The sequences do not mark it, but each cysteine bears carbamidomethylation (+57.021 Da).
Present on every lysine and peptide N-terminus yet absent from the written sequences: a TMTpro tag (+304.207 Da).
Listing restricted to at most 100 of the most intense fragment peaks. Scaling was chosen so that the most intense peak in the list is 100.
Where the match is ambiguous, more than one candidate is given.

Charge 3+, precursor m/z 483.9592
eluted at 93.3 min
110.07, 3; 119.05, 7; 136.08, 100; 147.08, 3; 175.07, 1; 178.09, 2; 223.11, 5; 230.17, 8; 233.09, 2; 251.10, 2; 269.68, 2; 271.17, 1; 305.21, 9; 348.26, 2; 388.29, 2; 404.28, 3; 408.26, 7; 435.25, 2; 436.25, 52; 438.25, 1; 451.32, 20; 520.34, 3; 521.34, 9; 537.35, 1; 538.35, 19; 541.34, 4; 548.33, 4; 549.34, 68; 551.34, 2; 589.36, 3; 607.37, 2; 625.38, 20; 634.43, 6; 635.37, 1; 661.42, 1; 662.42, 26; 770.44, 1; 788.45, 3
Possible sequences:
1) MLIYSSK (80%)
2) MLLYSSK (15%)
The sequence fits with Ile and with Leu.
Identified fragments for the first candidate: 451.32 [y1] | 538.35 [y2] | 269.68 [y2++] | 625.38 [y3] | 788.45 [y4] | 436.25 [b1] | 549.34 [b2] | 662.42 [b3] | 520.34 [y2-H2O] | 607.37 [y3-H2O] | 770.44 [y4-H2O] | 408.26 [a1] | 521.34 [a2] | 634.43 [a3] | 147.08 [internal-SS-CO] | 175.07 [internal-SS] | 223.11 [internal-YS-CO] | 233.09 [internal-YS-H2O] | 251.10 [internal-YS] | 136.08 [immonium Y] | 305.21 [intact tag]

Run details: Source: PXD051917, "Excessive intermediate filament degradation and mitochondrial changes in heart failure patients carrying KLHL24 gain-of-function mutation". The sample under study is from Homo sapiens. The peptides come from proteins digested with trypsin. Recorded with HCD fragmentation (instrument: Orbitrap Exploris 480).